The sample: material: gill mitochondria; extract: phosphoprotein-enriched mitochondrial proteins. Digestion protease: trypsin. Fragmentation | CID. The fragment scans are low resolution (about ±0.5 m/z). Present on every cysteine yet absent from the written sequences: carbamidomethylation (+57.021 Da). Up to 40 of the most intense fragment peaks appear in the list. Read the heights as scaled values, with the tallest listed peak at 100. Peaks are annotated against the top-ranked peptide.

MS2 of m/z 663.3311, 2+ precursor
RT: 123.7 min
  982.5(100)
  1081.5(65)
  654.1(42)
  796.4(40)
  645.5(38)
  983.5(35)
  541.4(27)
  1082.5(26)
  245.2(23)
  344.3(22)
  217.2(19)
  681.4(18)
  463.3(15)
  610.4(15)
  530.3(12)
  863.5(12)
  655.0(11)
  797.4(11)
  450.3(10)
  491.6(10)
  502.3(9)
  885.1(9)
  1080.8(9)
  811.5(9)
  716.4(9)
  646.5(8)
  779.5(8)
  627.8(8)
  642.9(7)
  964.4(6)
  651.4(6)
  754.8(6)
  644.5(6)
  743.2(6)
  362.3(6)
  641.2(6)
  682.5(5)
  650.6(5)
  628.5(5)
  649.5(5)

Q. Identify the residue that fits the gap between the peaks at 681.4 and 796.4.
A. It works out to 115.0, which fits aspartate (D) (residue mass 115.0).

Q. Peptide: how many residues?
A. 11 residues long.

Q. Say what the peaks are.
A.
362.3,y3 +TNK
463.3,y4 +T
610.4,y5 +F
681.4,y6 +A
796.4,y7 +D
982.5,y8 +W
1081.5,y9 +V
541.4,y9^2
245.2,b2 +ML
344.3,b3 +V
530.3,b4 +W
645.5,b5 +D
716.4,b6 +A
863.5,b7 +F
779.5,y7-NH3
217.2,a2
502.3,a4
654.1,precursor-H2O^2
646.5,b5+i
682.5,y6+i
797.4,y7+i
983.5,y8+i
1082.5,y9+i

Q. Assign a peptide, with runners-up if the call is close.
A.
1. MLVWDAFTTNK: 0.99

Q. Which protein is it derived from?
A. Guanine nucleotide-binding protein subunit beta-5 (CGI_10024781, K1RF07), residues 90 to 100 (other genes whose proteins hold it: 1).

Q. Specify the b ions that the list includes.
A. b2, b3, b4, b5, b6 and b7.

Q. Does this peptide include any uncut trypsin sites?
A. None were missed.